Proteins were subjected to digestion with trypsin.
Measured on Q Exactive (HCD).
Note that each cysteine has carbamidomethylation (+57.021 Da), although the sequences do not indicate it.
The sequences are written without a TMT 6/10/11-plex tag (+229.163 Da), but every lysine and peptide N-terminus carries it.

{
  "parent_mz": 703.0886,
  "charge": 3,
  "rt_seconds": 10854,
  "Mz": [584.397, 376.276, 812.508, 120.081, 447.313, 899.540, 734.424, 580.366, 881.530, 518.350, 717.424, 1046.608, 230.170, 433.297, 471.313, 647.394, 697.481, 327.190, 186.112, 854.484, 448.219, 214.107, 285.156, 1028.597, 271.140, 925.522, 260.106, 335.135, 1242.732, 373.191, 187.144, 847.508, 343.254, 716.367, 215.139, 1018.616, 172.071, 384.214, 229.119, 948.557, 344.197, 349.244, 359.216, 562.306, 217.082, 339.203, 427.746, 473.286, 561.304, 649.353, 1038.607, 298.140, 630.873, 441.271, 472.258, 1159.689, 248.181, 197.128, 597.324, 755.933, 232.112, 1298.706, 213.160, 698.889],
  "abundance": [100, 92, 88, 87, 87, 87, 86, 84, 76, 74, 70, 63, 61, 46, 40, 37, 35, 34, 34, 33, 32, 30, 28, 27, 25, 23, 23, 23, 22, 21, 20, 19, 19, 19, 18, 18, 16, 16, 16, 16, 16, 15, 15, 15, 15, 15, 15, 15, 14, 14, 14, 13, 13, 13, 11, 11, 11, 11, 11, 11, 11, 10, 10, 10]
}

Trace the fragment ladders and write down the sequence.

The 3+ precursor ion, m/z 703.0886, has neutral mass 2106.244 Da.

The y series is read from the C-terminus and starts from water plus a proton (19.018):
y1 376.276: +357.258 = K(+229.16)
y2 447.313: +71.037 = A
y3 518.350: +71.037 = A
y4 647.394: +129.044 = E
y5 734.424: +87.030 = S
y6 847.508: +113.084 = L/I
y7 948.557: +101.049 = T
Remainder from the last y ion to MH+: 1158.69 = a gap of unknown composition

The b series goes from the N-terminus, and its starting value is a proton (1.007):
b1 343.254: +342.247 = L/I with the terminal +229.16
b? 471.313: +128.059 = a gap that could be Q, or A + G
b? 584.397: +113.084 = L/I
b? 697.481: +113.084 = L/I
b? 812.508: +115.027 = D
b? 899.540: +87.032 = S
b? 1046.608: +147.068 = F
b? 1159.689: +113.081 = L/I

Reading, N- to C-terminus: L{128.059}LLDSFLTLSEAAK (unresolved stretches are given as masses). I and L are not distinguished.

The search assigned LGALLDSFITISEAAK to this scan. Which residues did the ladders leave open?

- GA: calculated 128.059, observed 128.059
The whole peptide comes to 2106.234 Da, against 2106.244 measured.

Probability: 99%
Identified fragments:
376.276 → y1
447.313 → y2
518.350 → y3
647.394 → y4
734.424 → y5
847.508 → y6
948.557 → y7
854.484 → y14(2+)
343.254 → b1
471.313 → b3
584.397 → b4
697.481 → b5
812.508 → b6
899.540 → b7
1046.608 → b8
1159.689 → b9
881.530 → b7-H2O
1028.597 → b8-H2O
1242.732 → b10-H2O
1018.616 → a8
187.144 → int. IT-CO
197.128 → int. IT-H2O
215.139 → int. IT
217.082 → int. SE
229.119 → int. LD
120.081 → immonium F
230.170 → tag ion